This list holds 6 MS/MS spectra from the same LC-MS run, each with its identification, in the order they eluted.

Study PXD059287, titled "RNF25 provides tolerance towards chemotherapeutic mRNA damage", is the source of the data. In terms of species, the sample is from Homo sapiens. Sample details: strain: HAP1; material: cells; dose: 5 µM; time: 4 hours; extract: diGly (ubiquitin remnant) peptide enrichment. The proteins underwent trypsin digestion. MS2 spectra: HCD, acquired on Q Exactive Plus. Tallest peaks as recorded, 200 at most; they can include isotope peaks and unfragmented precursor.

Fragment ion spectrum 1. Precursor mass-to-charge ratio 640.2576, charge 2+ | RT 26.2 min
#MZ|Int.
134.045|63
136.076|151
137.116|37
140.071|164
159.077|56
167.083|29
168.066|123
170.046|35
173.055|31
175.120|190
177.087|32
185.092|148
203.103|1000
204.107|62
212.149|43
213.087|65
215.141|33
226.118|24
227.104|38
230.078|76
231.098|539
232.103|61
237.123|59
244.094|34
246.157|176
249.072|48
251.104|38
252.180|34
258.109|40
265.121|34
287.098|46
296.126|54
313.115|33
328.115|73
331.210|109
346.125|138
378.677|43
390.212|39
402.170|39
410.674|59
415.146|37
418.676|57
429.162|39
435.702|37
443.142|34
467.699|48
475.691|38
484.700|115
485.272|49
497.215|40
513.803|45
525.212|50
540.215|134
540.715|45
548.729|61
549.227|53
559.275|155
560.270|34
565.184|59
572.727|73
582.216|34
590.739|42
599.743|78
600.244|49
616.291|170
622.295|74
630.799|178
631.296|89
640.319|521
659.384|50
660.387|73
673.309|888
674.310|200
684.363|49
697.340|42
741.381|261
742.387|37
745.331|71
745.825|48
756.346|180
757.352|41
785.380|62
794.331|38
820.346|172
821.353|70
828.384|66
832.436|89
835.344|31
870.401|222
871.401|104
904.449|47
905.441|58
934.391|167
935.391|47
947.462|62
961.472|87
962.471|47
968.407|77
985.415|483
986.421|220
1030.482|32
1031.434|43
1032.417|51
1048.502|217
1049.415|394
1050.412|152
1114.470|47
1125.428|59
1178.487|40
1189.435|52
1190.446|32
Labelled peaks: 175.120 [y1] | 331.210 [y3] | 616.291 [y5] | 673.309 [y6] | 820.346 [y7] | 410.674 [y7++] | 934.391 [y8] | 467.699 [y8++] | 1049.415 [y9] | 525.212 [y9++] | 231.098 [b2] | 346.125 [b3] | 756.346 [y7-CH4SO] | 378.677 [y7-CH4SO++] | 435.702 [y8-CH4SO++] | 985.415 [y9-CH4SO] | 213.087 [b2-H2O] | 328.115 [b3-H2O] | 443.142 [b4-NH3] | 203.103 [a2] | 230.078 [internal DN] | 204.107 [a2 isotope] | 232.103 [b2 isotope] | 674.310 [y6 isotope] | 757.352 [y7-CH4SO isotope] | 821.353 [y7 isotope] | 935.391 [y8 isotope] | 986.421 [y9-CH4SO isotope] | 1050.412 [y9 isotope]
Shortlist: {"TEDNM[+15.9949]GGC[+125.0477]GVR": "90%"}

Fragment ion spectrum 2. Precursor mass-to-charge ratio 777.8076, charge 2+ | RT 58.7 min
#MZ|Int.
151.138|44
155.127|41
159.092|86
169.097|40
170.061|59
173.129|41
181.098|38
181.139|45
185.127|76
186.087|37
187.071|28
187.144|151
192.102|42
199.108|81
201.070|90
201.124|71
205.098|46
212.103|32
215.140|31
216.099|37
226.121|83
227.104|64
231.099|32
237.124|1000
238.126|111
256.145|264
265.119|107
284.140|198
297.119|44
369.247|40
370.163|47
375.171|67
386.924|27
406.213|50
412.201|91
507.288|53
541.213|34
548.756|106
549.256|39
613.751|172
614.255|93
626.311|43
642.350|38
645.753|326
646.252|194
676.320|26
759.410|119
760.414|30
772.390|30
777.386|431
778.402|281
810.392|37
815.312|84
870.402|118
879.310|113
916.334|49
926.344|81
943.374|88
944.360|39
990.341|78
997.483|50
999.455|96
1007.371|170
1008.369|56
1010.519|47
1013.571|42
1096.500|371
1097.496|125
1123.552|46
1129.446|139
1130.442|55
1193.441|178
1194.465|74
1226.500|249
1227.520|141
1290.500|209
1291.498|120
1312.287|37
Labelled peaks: 375.171 [y2] | 879.310 [y5] | 1007.371 [y6] | 1193.441 [y7] | 1290.500 [y8] | 645.753 [y8++] | 265.119 [b2] | 815.312 [y5-CH4SO] | 943.374 [y6-CH4SO] | 990.341 [y6-NH3] | 1129.446 [y7-CH4SO] | 1226.500 [y8-CH4SO] | 613.751 [y8-CH4SO++] | 237.124 [a2] | 412.201 [internal PWQ] | 916.334 [internal PWQC[+125.0477]M[+15.9949]E] | 159.092 [imm W] | 238.126 [a2 isotope] | 614.255 [y8-CH4SO++ isotope] | 646.252 [y8++ isotope] | 1008.369 [y6 isotope] | 1130.442 [y7-CH4SO isotope] | 1291.498 [y8 isotope]
Shortlist: {"TYPWQC[+125.0477]M[+15.9949]EC[+125.0477]K": "90%"}

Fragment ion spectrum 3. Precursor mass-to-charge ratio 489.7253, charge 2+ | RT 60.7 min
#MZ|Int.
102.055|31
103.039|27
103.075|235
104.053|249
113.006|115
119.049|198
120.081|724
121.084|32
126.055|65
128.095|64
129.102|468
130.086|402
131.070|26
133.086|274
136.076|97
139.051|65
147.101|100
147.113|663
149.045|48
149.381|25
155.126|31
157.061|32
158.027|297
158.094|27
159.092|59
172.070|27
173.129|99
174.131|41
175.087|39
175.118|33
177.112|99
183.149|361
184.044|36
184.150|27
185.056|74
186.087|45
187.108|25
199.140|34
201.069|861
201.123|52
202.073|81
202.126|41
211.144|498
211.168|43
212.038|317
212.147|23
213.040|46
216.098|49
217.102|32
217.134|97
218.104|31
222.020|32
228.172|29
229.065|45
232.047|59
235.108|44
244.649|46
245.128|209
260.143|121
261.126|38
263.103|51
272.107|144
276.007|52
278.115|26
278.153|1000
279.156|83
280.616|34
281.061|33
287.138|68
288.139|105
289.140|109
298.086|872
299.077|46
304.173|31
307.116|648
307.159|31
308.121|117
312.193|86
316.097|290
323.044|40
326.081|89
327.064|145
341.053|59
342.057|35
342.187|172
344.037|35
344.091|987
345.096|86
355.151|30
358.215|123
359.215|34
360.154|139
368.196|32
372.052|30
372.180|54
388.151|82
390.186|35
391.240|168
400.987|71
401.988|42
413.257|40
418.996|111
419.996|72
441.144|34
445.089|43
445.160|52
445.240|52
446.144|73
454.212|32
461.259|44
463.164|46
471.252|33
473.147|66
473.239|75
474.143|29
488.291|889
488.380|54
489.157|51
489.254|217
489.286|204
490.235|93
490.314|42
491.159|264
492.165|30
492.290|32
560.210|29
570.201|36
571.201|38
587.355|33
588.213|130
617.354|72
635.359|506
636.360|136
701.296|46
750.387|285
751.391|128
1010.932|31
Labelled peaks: 147.113 [y1] | 278.153 [y2] | 391.240 [y3] | 244.649 [y4++] | 635.359 [y5] | 750.387 [y6] | 344.091 [b2] | 588.213 [b4] | 701.296 [b5] | 129.102 [y1-H2O] | 130.086 [y1-NH3] | 260.143 [y2-H2O] | 261.126 [y2-NH3] | 326.081 [b2-H2O] | 473.147 [b3-H2O] | 570.201 [b4-H2O] | 201.069 [a1] | 316.097 [a2] | 463.164 [a3] | 183.149 [internal PI-CO] | 211.144 [internal PI] | 217.134 [internal FP-CO] | 235.108 [internal DF-CO] | 245.128 [internal FP] | 263.103 [internal DF] | 342.187 [internal PIM] | 358.215 [internal FPI] | 360.154 [internal DFP] | 473.239 [internal DFPI] | 489.254 [internal FPIM] | 104.053 [imm M] | 120.081 [imm F] | 121.084 [imm F isotope] | 202.073 [a1 isotope] | 212.147 [internal PI isotope] | 279.156 [y2 isotope] | 345.096 [b2 isotope] | 359.215 [internal FPI isotope] | 636.360 [y5 isotope] | 751.391 [y6 isotope]
Shortlist: {"C[+125.0477]DFPIMK": "90%"}

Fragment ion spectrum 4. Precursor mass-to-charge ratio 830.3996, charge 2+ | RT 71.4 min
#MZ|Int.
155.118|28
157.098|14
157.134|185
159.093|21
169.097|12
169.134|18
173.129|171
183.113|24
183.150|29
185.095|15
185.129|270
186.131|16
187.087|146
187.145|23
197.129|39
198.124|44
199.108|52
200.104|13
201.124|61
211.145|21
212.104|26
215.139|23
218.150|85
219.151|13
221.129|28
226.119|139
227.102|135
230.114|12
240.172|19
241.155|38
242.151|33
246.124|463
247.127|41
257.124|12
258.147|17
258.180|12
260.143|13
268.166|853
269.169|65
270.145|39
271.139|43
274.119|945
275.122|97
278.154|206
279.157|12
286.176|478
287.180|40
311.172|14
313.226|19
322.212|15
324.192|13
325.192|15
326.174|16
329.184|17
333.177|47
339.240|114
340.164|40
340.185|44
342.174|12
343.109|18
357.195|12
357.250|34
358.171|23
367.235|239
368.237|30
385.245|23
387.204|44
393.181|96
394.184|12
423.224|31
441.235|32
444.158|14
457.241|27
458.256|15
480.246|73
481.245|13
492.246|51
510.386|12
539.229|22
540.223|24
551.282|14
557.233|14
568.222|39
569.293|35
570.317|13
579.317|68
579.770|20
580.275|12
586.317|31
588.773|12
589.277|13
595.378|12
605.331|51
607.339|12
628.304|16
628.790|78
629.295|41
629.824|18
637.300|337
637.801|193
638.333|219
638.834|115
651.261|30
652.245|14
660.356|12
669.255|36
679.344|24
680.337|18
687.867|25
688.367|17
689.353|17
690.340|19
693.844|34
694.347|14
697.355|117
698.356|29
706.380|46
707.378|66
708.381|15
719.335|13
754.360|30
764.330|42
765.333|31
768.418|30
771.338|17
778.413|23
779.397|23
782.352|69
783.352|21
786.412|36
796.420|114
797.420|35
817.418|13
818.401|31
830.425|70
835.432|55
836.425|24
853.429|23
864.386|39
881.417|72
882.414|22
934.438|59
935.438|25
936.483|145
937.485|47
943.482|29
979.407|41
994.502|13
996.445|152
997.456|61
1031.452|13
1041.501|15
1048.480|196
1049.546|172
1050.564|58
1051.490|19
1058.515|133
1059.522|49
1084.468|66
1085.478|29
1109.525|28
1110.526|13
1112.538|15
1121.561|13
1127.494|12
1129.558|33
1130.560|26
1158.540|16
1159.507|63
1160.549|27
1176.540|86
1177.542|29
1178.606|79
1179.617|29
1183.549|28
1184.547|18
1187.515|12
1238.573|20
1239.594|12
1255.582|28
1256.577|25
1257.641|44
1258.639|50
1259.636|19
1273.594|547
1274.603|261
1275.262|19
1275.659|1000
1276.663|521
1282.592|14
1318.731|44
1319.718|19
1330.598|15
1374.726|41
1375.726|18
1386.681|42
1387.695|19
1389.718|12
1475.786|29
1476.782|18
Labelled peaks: 278.154 [y2] | 393.181 [y3] | 492.246 [y4] | 605.331 [y5] | 706.380 [y6] | 934.438 [y7] | 1048.480 [y8] | 1176.540 [y9] | 588.773 [y9++] | 1273.594 [y10] | 637.300 [y10++] | 1386.681 [y11] | 693.844 [y11++] | 274.119 [b2] | 387.204 [b3] | 260.143 [y2-H2O] | 689.353 [y6-NH3] | 1031.452 [y8-NH3] | 1158.540 [y9-H2O] | 1159.507 [y9-NH3] | 579.770 [y9-H2O++] | 1255.582 [y10-H2O] | 628.790 [y10-NH3++] | 246.124 [a2] | 340.164 [internal PQN] | 444.158 [internal NC[+125.0477]T] | 568.222 [internal PQNC[+125.0477]] | 782.352 [internal PQNC[+125.0477]TL] | 159.093 [imm W] | 247.127 [a2 isotope] | 275.122 [b2 isotope] | 279.157 [y2 isotope] | 394.184 [y3 isotope] | 580.275 [y9-H2O++ isotope] | 589.277 [y9++ isotope] | 629.295 [y10-NH3++ isotope] | 637.801 [y10++ isotope] | 694.347 [y11++ isotope] | 783.352 [internal PQNC[+125.0477]TL isotope] | 935.438 [y7 isotope] | 1177.542 [y9 isotope] | 1256.577 [y10-H2O isotope] | 1274.603 [y10 isotope] | 1387.695 [y11 isotope]
Shortlist: {"SWLPQNC[+125.0477]TLVDMK": "90%"}
Probably mixed in: ALTVPELTQQVFDAK, charge 2, m/z 830.45; its peaks: 185.129 [b2] | 218.150 [y2] | 286.176 [b3] | 333.177 [y3] | 385.245 [b4] | 480.246 [y4] | 579.317 [y5] | 707.378 [y6] | 835.432 [y7] | 936.483 [y8] | 1178.606 [y10] | 1275.659 [y11] | 1374.726 [y12]

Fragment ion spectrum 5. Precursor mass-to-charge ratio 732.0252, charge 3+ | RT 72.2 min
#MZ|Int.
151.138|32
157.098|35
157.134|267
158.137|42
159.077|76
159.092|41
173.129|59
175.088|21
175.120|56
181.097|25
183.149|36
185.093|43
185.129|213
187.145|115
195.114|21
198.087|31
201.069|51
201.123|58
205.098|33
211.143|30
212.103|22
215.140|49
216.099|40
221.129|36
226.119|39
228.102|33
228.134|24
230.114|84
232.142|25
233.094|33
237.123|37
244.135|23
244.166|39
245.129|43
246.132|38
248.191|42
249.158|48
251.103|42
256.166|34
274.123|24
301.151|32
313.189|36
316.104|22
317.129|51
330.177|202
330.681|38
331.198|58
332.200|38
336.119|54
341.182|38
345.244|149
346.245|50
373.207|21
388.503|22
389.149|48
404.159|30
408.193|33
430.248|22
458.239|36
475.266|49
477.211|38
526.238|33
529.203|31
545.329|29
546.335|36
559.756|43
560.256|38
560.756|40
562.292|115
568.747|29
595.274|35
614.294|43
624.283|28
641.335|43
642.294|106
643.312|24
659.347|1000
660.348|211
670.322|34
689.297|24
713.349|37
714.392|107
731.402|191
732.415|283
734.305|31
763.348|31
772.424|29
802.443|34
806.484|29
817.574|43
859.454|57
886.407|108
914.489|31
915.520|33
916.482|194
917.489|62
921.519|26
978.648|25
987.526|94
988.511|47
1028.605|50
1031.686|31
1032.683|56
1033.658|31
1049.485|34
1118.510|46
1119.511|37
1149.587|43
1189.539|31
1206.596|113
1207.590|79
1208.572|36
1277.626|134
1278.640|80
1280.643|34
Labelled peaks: 175.120 [y1] | 232.142 [y2] | 475.266 [y5] | 562.292 [y6] | 659.347 [y7] | 330.177 [y7++] | 772.424 [y8] | 859.454 [y9] | 916.482 [y10] | 987.526 [y11] | 159.077 [b2] | 230.114 [b3] | 301.151 [b4] | 529.203 [b5] | 642.294 [b6] | 886.407 [b8] | 1049.485 [b9] | 458.239 [y5-NH3] | 641.335 [y7-H2O] | 212.103 [b3-H2O] | 624.283 [b6-H2O] | 1118.510 [b10-H2O] | 1189.539 [b11-H2O] | 614.294 [a6] | 157.098 [internal GV] | 173.129 [internal SI-CO] | 183.149 [internal LP-CO] | 185.093 [internal PS] | 198.087 [internal AGS-H2O] | 201.123 [internal SI] | 211.143 [internal LP] | 216.099 [internal AGS] | 233.094 [internal YS-H2O] | 245.129 [internal PF] | 251.103 [internal YS] | 341.182 [internal PSGV] | 408.193 [internal PFY] | 330.681 [y7++ isotope] | 660.348 [y7 isotope] | 917.489 [y10 isotope] | 1119.511 [b10-H2O isotope]
Shortlist: {"TGAAC[+125.0477]LPFYSAAGSIPSGVSGR": "90%"}
Probably mixed in: DYGVLLEGSGLALR, charge 2, m/z 731.90; its peaks: 336.119 [b3] | 802.443 [y8] | 915.520 [y9] | 1028.605 [y10]

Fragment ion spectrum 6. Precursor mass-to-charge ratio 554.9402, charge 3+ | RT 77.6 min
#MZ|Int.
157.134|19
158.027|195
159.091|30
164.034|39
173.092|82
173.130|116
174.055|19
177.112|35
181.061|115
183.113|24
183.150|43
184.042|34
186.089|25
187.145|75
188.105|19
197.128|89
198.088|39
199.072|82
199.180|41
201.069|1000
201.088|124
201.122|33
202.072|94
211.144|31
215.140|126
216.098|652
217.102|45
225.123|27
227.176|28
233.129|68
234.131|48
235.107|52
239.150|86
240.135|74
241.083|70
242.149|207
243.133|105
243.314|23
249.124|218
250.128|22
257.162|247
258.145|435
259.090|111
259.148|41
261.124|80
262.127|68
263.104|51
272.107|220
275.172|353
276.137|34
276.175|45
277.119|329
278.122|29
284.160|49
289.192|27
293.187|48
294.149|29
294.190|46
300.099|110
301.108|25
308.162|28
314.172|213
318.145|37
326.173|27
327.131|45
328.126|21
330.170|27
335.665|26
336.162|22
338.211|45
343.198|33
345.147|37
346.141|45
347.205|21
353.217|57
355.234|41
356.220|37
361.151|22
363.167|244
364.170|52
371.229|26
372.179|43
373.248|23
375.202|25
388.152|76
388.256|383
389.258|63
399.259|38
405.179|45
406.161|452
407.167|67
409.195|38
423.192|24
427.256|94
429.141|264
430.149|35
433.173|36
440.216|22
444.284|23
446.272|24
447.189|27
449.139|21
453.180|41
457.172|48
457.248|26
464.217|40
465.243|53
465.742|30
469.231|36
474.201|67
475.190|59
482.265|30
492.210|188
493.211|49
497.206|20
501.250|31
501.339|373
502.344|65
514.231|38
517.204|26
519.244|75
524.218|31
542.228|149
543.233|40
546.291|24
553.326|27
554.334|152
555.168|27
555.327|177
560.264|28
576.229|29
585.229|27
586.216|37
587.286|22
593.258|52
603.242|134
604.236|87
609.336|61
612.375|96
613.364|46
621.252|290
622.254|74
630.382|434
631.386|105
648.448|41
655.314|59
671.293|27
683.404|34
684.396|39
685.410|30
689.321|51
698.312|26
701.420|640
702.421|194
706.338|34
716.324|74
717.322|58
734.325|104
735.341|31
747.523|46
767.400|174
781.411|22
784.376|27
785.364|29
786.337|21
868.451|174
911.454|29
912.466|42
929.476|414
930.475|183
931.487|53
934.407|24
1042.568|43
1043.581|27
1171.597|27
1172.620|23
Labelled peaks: 275.172 [y2] | 388.256 [y3] | 501.339 [y4] | 630.382 [y5] | 701.420 [y6] | 929.476 [y7] | 465.243 [y7++] | 1042.568 [y8] | 1171.597 [y9] | 216.098 [b2] | 363.167 [b3] | 492.210 [b4] | 621.252 [b5] | 257.162 [y2-H2O] | 258.145 [y2-NH3] | 371.229 [y3-NH3] | 612.375 [y5-H2O] | 683.404 [y6-H2O] | 684.396 [y6-NH3] | 198.088 [b2-H2O] | 199.072 [b2-NH3] | 346.141 [b3-NH3] | 474.201 [b4-H2O] | 603.242 [b5-H2O] | 716.324 [b6-H2O] | 188.105 [a2] | 464.217 [a4] | 593.258 [a5] | 173.092 [internal AE-CO] | 199.180 [internal LL-CO] | 201.088 [internal AE] | 215.140 [internal EL-CO] | 225.123 [internal EL-H2O] | 227.176 [internal LL] | 242.149 [internal LQ] | 243.133 [internal EL] | 249.124 [internal FE-CO] | 272.107 [internal C[+125.0477]A-CO] | 276.137 [internal QF] | 277.119 [internal FE] | 300.099 [internal C[+125.0477]A] | 314.172 [internal AEL] | 355.234 [internal LLQ] | 356.220 [internal ELL] | 372.179 [internal EEL] | 388.152 [internal FEE-H2O] | 405.179 [internal QFE] | 406.161 [internal FEE] | 427.256 [internal AELL] | 429.141 [internal C[+125.0477]AE] | 519.244 [internal FEEL] | 542.228 [internal ELC[+125.0477]A] | 217.102 [b2 isotope] | 250.128 [internal FE-CO isotope] | 259.148 [y2-NH3 isotope] | 276.175 [y2 isotope] | 278.122 [internal FE isotope] | 364.170 [b3 isotope] | 389.258 [y3 isotope] | 407.167 [internal FEE isotope] | 465.742 [y7++ isotope] | 493.211 [b4 isotope] | 502.344 [y4 isotope] | 543.233 [internal ELC[+125.0477]A isotope] | 622.254 [b5 isotope] | 631.386 [y5 isotope] | 702.421 [y6 isotope] | 717.322 [b6-H2O isotope] | 930.475 [y7 isotope] | 931.487 [y7 2nd isotope]
Shortlist: {"SQFEELC[+125.0477]AELLQK": "90%"}